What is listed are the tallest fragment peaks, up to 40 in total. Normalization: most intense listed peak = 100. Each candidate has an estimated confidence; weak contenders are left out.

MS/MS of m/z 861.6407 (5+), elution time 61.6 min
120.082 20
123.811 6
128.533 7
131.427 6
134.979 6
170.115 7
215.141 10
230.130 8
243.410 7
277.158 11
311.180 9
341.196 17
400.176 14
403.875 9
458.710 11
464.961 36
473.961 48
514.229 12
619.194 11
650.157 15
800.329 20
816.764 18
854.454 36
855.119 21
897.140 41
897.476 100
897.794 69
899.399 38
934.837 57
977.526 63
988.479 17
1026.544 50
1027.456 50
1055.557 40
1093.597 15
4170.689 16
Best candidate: AFHEDAEVQLSFQLQINVPVRVLELSESHPDSGEQTVR, very likely
Chemical formula: C188H295N53O63; Theoretical neutral mass: 4303.1509 Da; Precursor mass error: +3.8 ppm; Organism: Homo sapiens
Fragment matches:
mz,ion
120.082,imm(F)
514.229,b(9)^2
800.329,b(7)
816.764,y(22)^3
854.454,y(23)^3
897.140,y(24)^3
897.476,y(24)^3 13C
899.399,b(8)
934.837,y(25)^3
977.526,y(26)^3
988.479,y(9)
1026.544,y(27)^3
1027.456,b(9)
1055.557,y(28)^3

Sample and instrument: The sample material stems from Homo sapiens. The peptides come from proteins digested with trypsin. How were the ions fragmented? By HCD.